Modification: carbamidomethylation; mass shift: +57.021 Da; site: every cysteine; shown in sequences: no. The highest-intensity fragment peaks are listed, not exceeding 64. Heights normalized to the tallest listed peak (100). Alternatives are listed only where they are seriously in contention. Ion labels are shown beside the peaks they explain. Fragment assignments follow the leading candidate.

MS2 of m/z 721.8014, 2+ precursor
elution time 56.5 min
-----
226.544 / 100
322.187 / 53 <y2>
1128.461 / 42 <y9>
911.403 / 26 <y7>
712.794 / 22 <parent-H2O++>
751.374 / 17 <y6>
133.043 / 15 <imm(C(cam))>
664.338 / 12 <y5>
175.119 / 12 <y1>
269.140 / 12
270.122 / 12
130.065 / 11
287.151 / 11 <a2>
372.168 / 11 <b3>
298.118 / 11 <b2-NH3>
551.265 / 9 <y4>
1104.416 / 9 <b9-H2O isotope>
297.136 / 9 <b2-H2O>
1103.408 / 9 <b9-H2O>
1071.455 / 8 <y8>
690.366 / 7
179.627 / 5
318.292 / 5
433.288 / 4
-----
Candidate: QWGCCSLNDFR
Confidence in the match: very strong, 99%
Modified residues: only the fixed ones | Precursor error: +1.1 ppm | Cleavages seen: 8 of 10 | Measured neutral mass: 1441.588 Da | Order taken from the database: Q1-W2, N8-D9

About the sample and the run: In terms of species, the sample is from Fomitopsis pinicola. The protease used was trypsin. Run on Orbitrap Exploris 480.